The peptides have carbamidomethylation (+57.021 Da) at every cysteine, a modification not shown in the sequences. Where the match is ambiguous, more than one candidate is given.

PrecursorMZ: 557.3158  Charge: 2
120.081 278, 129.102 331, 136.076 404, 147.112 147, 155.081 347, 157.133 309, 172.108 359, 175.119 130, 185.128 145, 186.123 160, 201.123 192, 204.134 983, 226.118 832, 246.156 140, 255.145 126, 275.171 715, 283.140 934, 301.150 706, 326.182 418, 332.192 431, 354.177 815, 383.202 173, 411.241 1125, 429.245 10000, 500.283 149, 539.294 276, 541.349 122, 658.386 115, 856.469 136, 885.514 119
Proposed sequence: EVAGVIEQIR (toss-up)
Observed mass: 1112.617 Da
Marked peaks: 175.119 is y_1+ | 201.123 is a_2+ | 658.386 is y_5+ | 885.514 is y_8+

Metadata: Source species: Cupriavidus metallidurans CH34. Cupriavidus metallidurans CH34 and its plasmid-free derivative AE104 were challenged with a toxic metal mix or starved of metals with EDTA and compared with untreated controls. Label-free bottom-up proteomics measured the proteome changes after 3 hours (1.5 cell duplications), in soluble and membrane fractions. Recorded for this sample: medium: Tris-buffered mineral salt medium with sodium gluconate. For digestion, trypsin was used. Instrument used: Orbitrap Exploris 480. Fragmentation used: HCD.